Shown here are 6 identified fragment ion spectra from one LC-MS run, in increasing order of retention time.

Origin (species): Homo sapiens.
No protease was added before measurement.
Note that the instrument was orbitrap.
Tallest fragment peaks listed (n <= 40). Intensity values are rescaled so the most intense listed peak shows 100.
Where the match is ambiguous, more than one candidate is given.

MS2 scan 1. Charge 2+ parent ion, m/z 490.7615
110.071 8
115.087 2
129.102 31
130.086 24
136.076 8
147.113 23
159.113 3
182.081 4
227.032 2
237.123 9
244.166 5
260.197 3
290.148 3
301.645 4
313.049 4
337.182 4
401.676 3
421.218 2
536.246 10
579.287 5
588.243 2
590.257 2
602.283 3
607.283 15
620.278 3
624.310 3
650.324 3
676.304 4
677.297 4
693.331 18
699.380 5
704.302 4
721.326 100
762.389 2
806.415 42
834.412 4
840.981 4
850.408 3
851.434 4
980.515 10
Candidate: TYRDANIK
Certainty: 99%
Other contenders: n/a
Mods: none
Calculated monoisotopic mass: 979.5087 Da
Identified fragments: 129.10: y1-H2O; 130.09: y1-NH3; 136.08: immonium Y; 147.11: y1; 237.12: a2; 260.20: y2; 421.22: b3; 536.25: b4; 579.29: a5; 590.26: b5-NH3; 607.28: b5; 693.33: a6; 699.38: y6-NH3; 704.30: b6-NH3; 721.33: b6; 806.42: a7; 834.41: b7; 980.52: prec

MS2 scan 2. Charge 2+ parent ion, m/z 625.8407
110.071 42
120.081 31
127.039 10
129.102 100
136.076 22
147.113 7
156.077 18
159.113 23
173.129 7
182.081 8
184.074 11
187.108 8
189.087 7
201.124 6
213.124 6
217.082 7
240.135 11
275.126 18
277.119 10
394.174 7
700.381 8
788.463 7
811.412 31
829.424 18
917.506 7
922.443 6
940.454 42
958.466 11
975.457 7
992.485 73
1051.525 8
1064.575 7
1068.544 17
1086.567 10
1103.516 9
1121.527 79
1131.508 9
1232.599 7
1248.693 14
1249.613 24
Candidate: SVFEVDGKKNK
Certainty: 90%
Other contenders: n/a
Mods: none
Calculated monoisotopic mass: 1249.6667 Da
Identified fragments: 120.08: immonium F; 129.10: y1-H2O; 147.11: y1; 159.11: a2; 187.11: b2; 788.46: y7; 917.51: y8; 1064.58: y9; 1086.57: b10-H2O
Another precursor seems to contribute: KEYERFSKY/2 at m/z 625.31, with 182.08: y1; 700.38: y5; 829.42: y6; 940.45: b7; 992.49: y7; 1068.54: b8; 1121.53: y8

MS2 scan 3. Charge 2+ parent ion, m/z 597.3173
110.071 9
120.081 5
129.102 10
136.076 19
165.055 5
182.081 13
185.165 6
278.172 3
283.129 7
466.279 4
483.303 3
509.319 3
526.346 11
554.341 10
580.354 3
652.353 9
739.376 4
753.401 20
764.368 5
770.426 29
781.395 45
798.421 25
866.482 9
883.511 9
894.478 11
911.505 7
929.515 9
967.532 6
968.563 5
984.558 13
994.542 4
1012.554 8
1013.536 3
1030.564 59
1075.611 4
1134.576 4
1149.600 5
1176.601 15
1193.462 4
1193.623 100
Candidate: RLRENELTY
Certainty: 99%
Other contenders: n/a
Mods: none
Calculated monoisotopic mass: 1192.6200 Da
Identified fragments: 136.08: immonium Y; 182.08: y1; 278.17: b4++; 283.13: y2; 652.35: b5-NH3; 770.43: a6; 781.40: b6-NH3; 798.42: b6; 883.51: a7; 894.48: b7-NH3; 911.51: b7; 984.56: a8; 994.54: b8-H2O; 1012.55: b8; 1193.62: prec

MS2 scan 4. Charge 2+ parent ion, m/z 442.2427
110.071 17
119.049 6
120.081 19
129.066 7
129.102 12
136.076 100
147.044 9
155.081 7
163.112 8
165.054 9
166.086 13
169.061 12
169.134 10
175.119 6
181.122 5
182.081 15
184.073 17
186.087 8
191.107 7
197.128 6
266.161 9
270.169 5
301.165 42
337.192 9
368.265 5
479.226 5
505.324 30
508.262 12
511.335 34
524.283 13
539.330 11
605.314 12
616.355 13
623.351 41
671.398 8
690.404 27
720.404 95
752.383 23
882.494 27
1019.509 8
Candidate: GQHKGPIF
Certainty: 90%
Other contenders: n/a
Mods: none
Calculated monoisotopic mass: 882.4712 Da
Identified fragments: 110.07: immonium H; 120.08: immonium F; 166.09: y1; 169.06: b2-NH3; 186.09: b2; 508.26: b5; 605.31: b6

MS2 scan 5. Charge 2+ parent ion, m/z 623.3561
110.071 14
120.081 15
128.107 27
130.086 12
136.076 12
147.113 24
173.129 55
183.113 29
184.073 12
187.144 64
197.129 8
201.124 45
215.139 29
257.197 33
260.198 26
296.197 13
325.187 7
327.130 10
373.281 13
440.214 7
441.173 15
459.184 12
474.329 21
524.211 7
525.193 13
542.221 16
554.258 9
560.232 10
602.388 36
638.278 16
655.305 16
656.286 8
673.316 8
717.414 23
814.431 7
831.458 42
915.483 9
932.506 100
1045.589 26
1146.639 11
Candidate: VTITNDGATILK
Certainty: 99%
Other contenders: n/a
Mods: none
Calculated monoisotopic mass: 1244.6976 Da
Identified fragments: 130.09: y1-NH3; 147.11: y1; 173.13: a2; 183.11: b2-H2O; 187.14: internal TI-CO; 197.13: internal TI-H2O; 201.12: b2; 215.14: internal TI; 260.20: y2; 296.20: b3-H2O; 373.28: y3; 474.33: y4; 602.39: y6; 717.41: y7; 814.43: y8-NH3; 831.46: y8; 915.48: y9-NH3; 932.51: y9; 1045.59: y10; 1146.64: y11

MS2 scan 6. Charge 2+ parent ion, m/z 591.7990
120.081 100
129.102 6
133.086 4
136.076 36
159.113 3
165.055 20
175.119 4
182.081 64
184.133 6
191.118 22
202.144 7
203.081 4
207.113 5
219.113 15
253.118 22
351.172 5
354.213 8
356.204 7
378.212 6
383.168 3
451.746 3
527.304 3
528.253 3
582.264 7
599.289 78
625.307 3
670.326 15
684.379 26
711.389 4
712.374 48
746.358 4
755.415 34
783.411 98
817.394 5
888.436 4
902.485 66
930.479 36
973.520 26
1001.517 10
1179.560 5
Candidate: AQRQDIAFAY
Certainty: 99%
Other contenders: n/a
Mods: none
Calculated monoisotopic mass: 1181.5829 Da
Identified fragments: 120.08: immonium F; 136.08: immonium Y; 182.08: y1; 191.12: internal AF-CO; 219.11: internal AF; 253.12: y2; 356.20: b3; 528.25: internal QRQD; 582.26: b5-NH3; 599.29: b5; 684.38: a6; 712.37: b6; 755.42: a7; 783.41: b7; 902.49: a8; 930.48: b8; 973.52: a9; 1001.52: b9